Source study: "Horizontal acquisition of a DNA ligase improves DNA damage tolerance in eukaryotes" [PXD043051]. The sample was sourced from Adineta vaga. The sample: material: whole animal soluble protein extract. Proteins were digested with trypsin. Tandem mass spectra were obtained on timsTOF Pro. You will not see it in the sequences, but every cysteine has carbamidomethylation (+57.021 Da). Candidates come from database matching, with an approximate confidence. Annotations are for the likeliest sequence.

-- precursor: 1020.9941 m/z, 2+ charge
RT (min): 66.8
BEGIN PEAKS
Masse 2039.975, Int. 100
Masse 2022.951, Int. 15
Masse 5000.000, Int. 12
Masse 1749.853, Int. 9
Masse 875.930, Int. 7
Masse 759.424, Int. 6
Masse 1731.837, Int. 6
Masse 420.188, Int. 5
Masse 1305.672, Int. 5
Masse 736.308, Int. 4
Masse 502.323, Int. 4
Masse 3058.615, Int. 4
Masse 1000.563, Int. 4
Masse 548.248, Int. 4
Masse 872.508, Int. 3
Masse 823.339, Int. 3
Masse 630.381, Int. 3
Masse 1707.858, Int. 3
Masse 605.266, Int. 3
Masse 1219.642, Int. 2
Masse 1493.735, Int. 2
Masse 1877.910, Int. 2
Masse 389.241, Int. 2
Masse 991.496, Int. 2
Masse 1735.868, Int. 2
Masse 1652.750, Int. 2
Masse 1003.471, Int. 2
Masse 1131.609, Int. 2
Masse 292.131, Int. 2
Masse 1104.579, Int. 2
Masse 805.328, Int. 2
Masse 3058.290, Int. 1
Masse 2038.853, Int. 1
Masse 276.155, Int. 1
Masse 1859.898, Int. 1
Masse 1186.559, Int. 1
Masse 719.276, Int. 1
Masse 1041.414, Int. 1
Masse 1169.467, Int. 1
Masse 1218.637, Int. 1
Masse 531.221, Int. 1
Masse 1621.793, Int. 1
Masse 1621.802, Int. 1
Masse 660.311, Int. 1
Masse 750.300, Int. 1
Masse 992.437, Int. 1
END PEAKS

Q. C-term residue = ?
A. Lysine (K)

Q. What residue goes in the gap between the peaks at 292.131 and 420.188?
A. The gap comes to 128.057. The residue that fits is glutamine (Q), residue mass 128.059.

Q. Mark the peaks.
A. 276.155 -> y2, 389.241 -> y3, 502.323 -> y4, 630.381 -> y5, 759.424 -> y6, 872.508 -> y7, 1000.563 -> y8, 1131.609 -> y9, 1218.637 -> y10, 1305.672 -> y11, 1493.735 -> y13, 1621.793 -> y14, 1749.853 -> y15, 1877.910 -> y16, 292.131 -> b2, 420.188 -> b3, 548.248 -> b4, 605.266 -> b5, 736.308 -> b6, 823.339 -> b7, 1041.414 -> b9, 1169.467 -> b10, 1652.750 -> b14, 1731.837 -> y15-18, 1859.898 -> y16-18, 531.221 -> b4-17, 719.276 -> b6-17, 805.328 -> b7-18

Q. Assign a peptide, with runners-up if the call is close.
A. YQQQGMSSMQLEQLIEK
Estimated probability: 99%

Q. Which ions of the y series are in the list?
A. y2, y3, y4, y5, y6, y7, y8, y9, y10, y11, y13, y14, y15 and y16.

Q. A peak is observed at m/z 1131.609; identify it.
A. m/z 1131.609 is due to y9, that is, the last 9 residues (MQLEQLIEK), charge 1+.

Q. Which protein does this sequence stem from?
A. Protein transport protein Sec31A (JYZ213_LOCUS27892, A0A814XPT3, Adineta steineri), residues 679 to 695 (other genes whose proteins hold it: 4).

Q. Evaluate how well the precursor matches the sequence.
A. Using the theoretical m/z of 1020.9901, one obtains an error of +3.9 ppm.